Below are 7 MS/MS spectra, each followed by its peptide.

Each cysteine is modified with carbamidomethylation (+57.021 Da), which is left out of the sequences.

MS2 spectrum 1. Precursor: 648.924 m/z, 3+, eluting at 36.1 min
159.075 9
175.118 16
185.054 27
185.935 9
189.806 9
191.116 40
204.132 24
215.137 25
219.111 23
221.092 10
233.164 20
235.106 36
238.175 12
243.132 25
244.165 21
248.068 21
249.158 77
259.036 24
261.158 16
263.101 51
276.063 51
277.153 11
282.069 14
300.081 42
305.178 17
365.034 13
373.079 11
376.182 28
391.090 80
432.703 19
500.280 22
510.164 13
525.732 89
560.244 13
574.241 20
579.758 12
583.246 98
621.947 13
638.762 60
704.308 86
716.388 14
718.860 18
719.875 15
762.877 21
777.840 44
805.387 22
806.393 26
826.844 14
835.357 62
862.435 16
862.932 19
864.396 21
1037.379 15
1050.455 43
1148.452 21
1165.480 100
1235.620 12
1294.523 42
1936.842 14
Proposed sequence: DCDFLEDGEERNCTGK (confidence 99%)
Modified residues: only the fixed ones; Molecular formula: C76H117N23O33S2; Stretches of unproven order: D1-C2, G8-E9, E10-C13, G15-K16
Assignments:
159.075 9 int TG
175.118 16 ?
185.054 27 ?
185.935 9 ?
189.806 9 ?
191.116 40 ?
204.132 24 y2
215.137 25 int LE-28
219.111 23 ?
221.092 10 ?
233.164 20 int FL-28
235.106 36 int DF-28
238.175 12 ?
243.132 25 int LE
244.165 21 ?
248.068 21 a2
249.158 77 ?
259.036 24 ?
261.158 16 int FL
263.101 51 int DF
276.063 51 b2
277.153 11 ?
282.069 14 ?
300.081 42 ?
305.178 17 y3
365.034 13 ?
373.079 11 b3-18
376.182 28 int DFL
391.090 80 b3
432.703 19 y7^2
500.280 22 ?
510.164 13 ?
525.732 89 y9^2
560.244 13 ?
574.241 20 y10-18^2
579.758 12 ?
583.246 98 y10^2
621.947 13 ?
638.762 60 y11-18^2
704.308 86 y12^2
716.388 14 ?
718.860 18 ?
719.875 15 ?
762.877 21 ?
777.840 44 y13^2
805.387 22 ?
806.393 26 ?
826.844 14 y14-17^2
835.357 62 y14^2
862.435 16 ?
862.932 19 ?
864.396 21 y7
1037.379 15 ?
1050.455 43 y9
1148.452 21 y10-17
1165.480 100 y10
1235.620 12 ?
1294.523 42 y11
1936.842 14 ?

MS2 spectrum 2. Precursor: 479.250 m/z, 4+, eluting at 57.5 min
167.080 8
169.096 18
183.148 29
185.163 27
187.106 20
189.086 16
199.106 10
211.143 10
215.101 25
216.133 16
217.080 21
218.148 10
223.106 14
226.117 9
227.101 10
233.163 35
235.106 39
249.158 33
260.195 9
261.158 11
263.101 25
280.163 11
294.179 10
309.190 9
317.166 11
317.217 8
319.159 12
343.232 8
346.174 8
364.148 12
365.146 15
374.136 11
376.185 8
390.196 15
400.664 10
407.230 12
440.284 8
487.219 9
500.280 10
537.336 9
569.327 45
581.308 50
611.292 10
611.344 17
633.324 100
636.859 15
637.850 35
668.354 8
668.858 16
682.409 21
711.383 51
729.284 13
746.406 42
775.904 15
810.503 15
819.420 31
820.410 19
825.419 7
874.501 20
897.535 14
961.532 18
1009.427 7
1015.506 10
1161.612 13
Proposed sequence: LYSEFLGKRPWFAGDK (confidence 99%)
Modified residues: none; Molecular formula: C92H132N22O23; Stretches of unproven order: L1-Y2, G7-F12, G14-K16
Assignments:
167.080 8 ?
169.096 18 ?
183.148 29 ?
185.163 27 ?
187.106 20 ?
189.086 16 ?
199.106 10 ?
211.143 10 ?
215.101 25 ?
216.133 16 ?
217.080 21 ?
218.148 10 ?
223.106 14 ?
226.117 9 ?
227.101 10 ?
233.163 35 ?
235.106 39 ?
249.158 33 a2
260.195 9 ?
261.158 11 ?
263.101 25 ?
280.163 11 ?
294.179 10 ?
309.190 9 ?
317.166 11 ?
317.217 8 ?
319.159 12 y3
343.232 8 ?
346.174 8 b3-18
364.148 12 int SEF
365.146 15 ?
374.136 11 ?
376.185 8 ?
390.196 15 y4
400.664 10 ?
407.230 12 ?
440.284 8 ?
487.219 9 ?
500.280 10 ?
537.336 9 ?
569.327 45 ?
581.308 50 y10^2
611.292 10 ?
611.344 17 ?
633.324 100 ?
636.859 15 ?
637.850 35 y11^2
668.354 8 ?
668.858 16 ?
682.409 21 ?
711.383 51 y12^2
729.284 13 ?
746.406 42 ?
775.904 15 y13^2
810.503 15 ?
819.420 31 y14^2
820.410 19 ?
825.419 7 ?
874.501 20 ?
897.535 14 ?
961.532 18 ?
1009.427 7 ?
1015.506 10 ?
1161.612 13 y10

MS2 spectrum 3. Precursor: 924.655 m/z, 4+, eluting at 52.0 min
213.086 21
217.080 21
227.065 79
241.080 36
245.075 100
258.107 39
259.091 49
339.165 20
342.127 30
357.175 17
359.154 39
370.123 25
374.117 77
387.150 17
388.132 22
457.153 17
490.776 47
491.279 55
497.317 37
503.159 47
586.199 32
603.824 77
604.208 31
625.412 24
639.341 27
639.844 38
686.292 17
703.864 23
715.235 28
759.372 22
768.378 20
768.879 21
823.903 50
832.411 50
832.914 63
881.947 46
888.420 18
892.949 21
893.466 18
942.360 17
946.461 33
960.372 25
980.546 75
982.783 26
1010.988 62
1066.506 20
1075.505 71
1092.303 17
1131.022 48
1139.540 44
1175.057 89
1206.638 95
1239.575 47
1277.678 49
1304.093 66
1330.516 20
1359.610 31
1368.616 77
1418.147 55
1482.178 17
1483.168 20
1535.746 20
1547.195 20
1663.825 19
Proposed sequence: [Acetyl]-SDEETEQVEEEAQEEEVQEEAPEPEEKPRPK (confidence 99%)
Modified residues: acetylation on the N-terminus; Molecular formula: C152H235N39O68; Stretches of unproven order: S1-D2, P22-E23, P24-E26, P28-K31
Assignments:
213.086 21 ?
217.080 21 a2
227.065 79 b2-18
241.080 36 int EE-18
245.075 100 b2
258.107 39 int EQ
259.091 49 int EE
339.165 20 int EQV-18
342.127 30 ?
357.175 17 int EQV
359.154 39 int TEQ
370.123 25 int EEE-18
374.117 77 b3
387.150 17 int QEE
388.132 22 int EEE
457.153 17 ?
490.776 47 y8^2
491.279 55 y8^2 M+1
497.317 37 y4
503.159 47 b4
586.199 32 b5-18
603.824 77 y10^2
604.208 31 b5
625.412 24 y5
639.341 27 y11^2
639.844 38 y11^2 M+1
686.292 17 ?
703.864 23 y12^2
715.235 28 b6-18
759.372 22 y13-18^2
768.378 20 y13^2
768.879 21 y13^2 M+1
823.903 50 y14-17^2
832.411 50 y14^2
832.914 63 y14^2 M+1
881.947 46 y15^2
888.420 18 ?
892.949 21 ?
893.466 18 ?
942.360 17 b8-18
946.461 33 y16^2
960.372 25 b8
980.546 75 y8
982.783 26 ?
1010.988 62 y17^2
1066.506 20 y18-18^2
1075.505 71 y18^2
1092.303 17 ?
1131.022 48 y19-17^2
1139.540 44 y19^2
1175.057 89 y20^2
1206.638 95 y10
1239.575 47 y21^2
1277.678 49 y11
1304.093 66 y22^2
1330.516 20 ?
1359.610 31 y23-18^2
1368.616 77 y23^2
1418.147 55 y24^2
1482.178 17 y25^2
1483.168 20 ?
1535.746 20 y13
1547.195 20 ?
1663.825 19 y14

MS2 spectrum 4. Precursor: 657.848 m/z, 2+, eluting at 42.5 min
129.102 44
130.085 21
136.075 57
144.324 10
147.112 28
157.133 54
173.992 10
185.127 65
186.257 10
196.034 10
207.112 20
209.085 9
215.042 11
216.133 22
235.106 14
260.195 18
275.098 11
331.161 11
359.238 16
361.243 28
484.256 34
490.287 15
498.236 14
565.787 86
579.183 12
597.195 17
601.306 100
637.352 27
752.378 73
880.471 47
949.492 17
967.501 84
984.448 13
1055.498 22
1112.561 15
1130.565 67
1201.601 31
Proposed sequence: IAYSKDFETLK (confidence 99%)
Modified residues: none; Molecular formula: C61H95N13O19; Stretches of unproven order: none
Assignments:
129.102 44 y1-18
130.085 21 y1-17
136.075 57 immonium Y
144.324 10 ?
147.112 28 y1
157.133 54 a2
173.992 10 ?
185.127 65 b2
186.257 10 ?
196.034 10 ?
207.112 20 int AY-28
209.085 9 ?
215.042 11 ?
216.133 22 int SK
235.106 14 int AY
260.195 18 y2
275.098 11 ?
331.161 11 b6-17^2
359.238 16 ?
361.243 28 y3
484.256 34 y8^2
490.287 15 y4
498.236 14 ?
565.787 86 y9^2
579.183 12 ?
597.195 17 ?
601.306 100 y10^2
637.352 27 y5
752.378 73 y6
880.471 47 y7
949.492 17 y8-18
967.501 84 y8
984.448 13 ?
1055.498 22 b9
1112.561 15 y9-18
1130.565 67 y9
1201.601 31 y10

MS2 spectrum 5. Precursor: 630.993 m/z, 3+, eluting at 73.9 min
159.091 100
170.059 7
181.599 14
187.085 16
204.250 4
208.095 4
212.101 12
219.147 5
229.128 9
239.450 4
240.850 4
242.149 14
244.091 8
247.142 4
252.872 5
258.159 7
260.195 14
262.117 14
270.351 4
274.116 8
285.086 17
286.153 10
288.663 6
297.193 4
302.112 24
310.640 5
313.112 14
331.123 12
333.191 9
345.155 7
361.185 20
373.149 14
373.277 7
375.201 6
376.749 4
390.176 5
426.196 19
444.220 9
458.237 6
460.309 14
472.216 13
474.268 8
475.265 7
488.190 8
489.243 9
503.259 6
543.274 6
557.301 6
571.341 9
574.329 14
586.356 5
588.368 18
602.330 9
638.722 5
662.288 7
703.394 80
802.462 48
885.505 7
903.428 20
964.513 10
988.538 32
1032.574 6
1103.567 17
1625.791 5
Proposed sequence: LQGGFVWDWVDQSLIK (confidence 99%)
Modified residues: none; Molecular formula: C90H131N21O24; Stretches of unproven order: L1-Q2, G3-F5, I15-K16
Assignments:
159.091 100 immonium W
170.059 7 ?
181.599 14 ?
187.085 16 ?
204.250 4 ?
208.095 4 ?
212.101 12 ?
219.147 5 int FV-28
229.128 9 ?
239.450 4 ?
240.850 4 ?
242.149 14 b2
244.091 8 int DQ
247.142 4 int FV
252.872 5 ?
258.159 7 int VW-28
260.195 14 y2
262.117 14 int GGF
270.351 4 ?
274.116 8 int WD-28
285.086 17 ?
286.153 10 int VW
288.663 6 ?
297.193 4 ?
302.112 24 int WD
310.640 5 ?
313.112 14 int DQS-18
331.123 12 int DQS
333.191 9 ?
345.155 7 ?
361.185 20 int GGFV
373.149 14 ?
373.277 7 y3
375.201 6 ?
376.749 4 ?
390.176 5 int QGGF
426.196 19 ?
444.220 9 ?
458.237 6 ?
460.309 14 y4
472.216 13 ?
474.268 8 ?
475.265 7 a5
488.190 8 int WDW
489.243 9 ?
503.259 6 b5
543.274 6 ?
557.301 6 ?
571.341 9 y5-17
574.329 14 a6
586.356 5 ?
588.368 18 y5
602.330 9 b6
638.722 5 ?
662.288 7 ?
703.394 80 y6
802.462 48 y7
885.505 7 ?
903.428 20 b8
964.513 10 ?
988.538 32 y8
1032.574 6 ?
1103.567 17 y9
1625.791 5 ?

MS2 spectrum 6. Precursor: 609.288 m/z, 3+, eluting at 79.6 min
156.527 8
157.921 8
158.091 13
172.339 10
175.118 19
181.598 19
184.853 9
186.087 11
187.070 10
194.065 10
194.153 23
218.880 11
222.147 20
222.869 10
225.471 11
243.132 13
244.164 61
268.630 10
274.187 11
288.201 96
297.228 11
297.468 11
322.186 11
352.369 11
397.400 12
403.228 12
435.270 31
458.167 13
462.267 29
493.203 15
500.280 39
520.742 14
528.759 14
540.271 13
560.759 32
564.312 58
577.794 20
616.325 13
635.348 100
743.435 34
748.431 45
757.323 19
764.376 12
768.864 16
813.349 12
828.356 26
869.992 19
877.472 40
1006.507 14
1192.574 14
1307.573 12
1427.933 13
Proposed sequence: NADGYIDAEELAEIFR (confidence 99%)
Modified residues: none; Molecular formula: C80H120N20O29; Stretches of unproven order: N1-A2, D3-I6, D7-A8
Assignments:
156.527 8 ?
157.921 8 ?
158.091 13 a2
172.339 10 ?
175.118 19 y1
181.598 19 ?
184.853 9 ?
186.087 11 b2
187.070 10 ?
194.065 10 ?
194.153 23 ?
218.880 11 ?
222.147 20 ?
222.869 10 ?
225.471 11 ?
243.132 13 ?
244.164 61 ?
268.630 10 ?
274.187 11 ?
288.201 96 ?
297.228 11 ?
297.468 11 ?
322.186 11 y2
352.369 11 ?
397.400 12 ?
403.228 12 ?
435.270 31 y3
458.167 13 ?
462.267 29 ?
493.203 15 ?
500.280 39 ?
520.742 14 ?
528.759 14 ?
540.271 13 ?
560.759 32 ?
564.312 58 y4
577.794 20 ?
616.325 13 ?
635.348 100 y5
743.435 34 ?
748.431 45 y6
757.323 19 ?
764.376 12 ?
768.864 16 ?
813.349 12 ?
828.356 26 ?
869.992 19 ?
877.472 40 y7
1006.507 14 y8
1192.574 14 y10
1307.573 12 ?
1427.933 13 ?

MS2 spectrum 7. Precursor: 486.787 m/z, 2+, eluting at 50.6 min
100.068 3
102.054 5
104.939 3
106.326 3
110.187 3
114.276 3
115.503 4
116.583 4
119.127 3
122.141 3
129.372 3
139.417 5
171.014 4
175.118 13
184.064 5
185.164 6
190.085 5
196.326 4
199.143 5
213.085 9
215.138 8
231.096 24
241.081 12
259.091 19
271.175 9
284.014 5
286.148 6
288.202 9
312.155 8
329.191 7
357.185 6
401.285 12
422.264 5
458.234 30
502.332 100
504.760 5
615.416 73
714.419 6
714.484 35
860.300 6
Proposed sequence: EEVITLIR (confidence 99%)
Modified residues: none; Molecular formula: C43H77N11O14; Stretches of unproven order: none
Assignments:
100.068 3 ?
102.054 5 a1
104.939 3 ?
106.326 3 ?
110.187 3 ?
114.276 3 ?
115.503 4 ?
116.583 4 ?
119.127 3 ?
122.141 3 ?
129.372 3 ?
139.417 5 ?
171.014 4 ?
175.118 13 y1
184.064 5 ?
185.164 6 ?
190.085 5 ?
196.326 4 ?
199.143 5 ?
213.085 9 ?
215.138 8 int IT
231.096 24 a2
241.081 12 b2-18
259.091 19 b2
271.175 9 y2-17
284.014 5 ?
286.148 6 ?
288.202 9 y2
312.155 8 ?
329.191 7 ?
357.185 6 ?
401.285 12 y3
422.264 5 y7^2
458.234 30 ?
502.332 100 y4
504.760 5 ?
615.416 73 y5
714.419 6 ?
714.484 35 y6
860.300 6 ?

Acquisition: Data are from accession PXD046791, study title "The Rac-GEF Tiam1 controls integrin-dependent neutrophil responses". The biological source of the sample is Mus musculus. GST-Rac1-G15A pull-down on glutathione beads from fMLP-treated neutrophils; short SDS-PAGE, in-gel trypsin digestion, high-pH reversed-phase fractionation into four fractions (Oasis HLB tips); nanoLC-MS/MS on Orbitrap with FAIMS-Pro. Recorded for this sample: material: neutrophils; treatment: fMLP; bait GST-Rac1-G15A; extract: GST-Rac1-G15A pull-down, high-pH reversed-phase fractions. Proteolytic enzyme: trypsin. Mass spectrometer Orbitrap Fusion Lumos, fragmentation HCD.